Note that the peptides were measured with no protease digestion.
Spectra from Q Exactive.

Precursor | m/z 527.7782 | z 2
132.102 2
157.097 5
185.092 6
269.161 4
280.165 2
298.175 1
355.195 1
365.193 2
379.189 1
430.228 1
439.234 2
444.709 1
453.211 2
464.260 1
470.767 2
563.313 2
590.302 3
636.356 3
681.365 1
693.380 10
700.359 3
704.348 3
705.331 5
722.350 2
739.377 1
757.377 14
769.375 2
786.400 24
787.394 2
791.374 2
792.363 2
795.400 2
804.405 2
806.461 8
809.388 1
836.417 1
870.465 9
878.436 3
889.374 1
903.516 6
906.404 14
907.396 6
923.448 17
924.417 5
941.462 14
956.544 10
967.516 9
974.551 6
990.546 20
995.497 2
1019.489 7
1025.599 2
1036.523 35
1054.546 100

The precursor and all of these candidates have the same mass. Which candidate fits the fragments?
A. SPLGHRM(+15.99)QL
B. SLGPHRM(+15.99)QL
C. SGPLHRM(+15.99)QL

A: SPLGHRM(+15.99)QL. Ion types: b and y; matched: 11 for A, 6 for B and 6 for C.

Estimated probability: 99%
Matched peaks:
m/z 132.102: y1
m/z 157.097: a2
m/z 185.092: b2
m/z 280.165: b3-18
m/z 298.175: b3
m/z 355.195: b4
m/z 379.189: y6^2
m/z 636.356: y5-64
m/z 693.380: y6-64
m/z 700.359: y5
m/z 757.377: y6
m/z 795.400: b7
m/z 806.461: y7-64
m/z 870.465: y7
m/z 903.516: y8-64
m/z 923.448: b8
m/z 967.516: y8
m/z 1054.546: precursor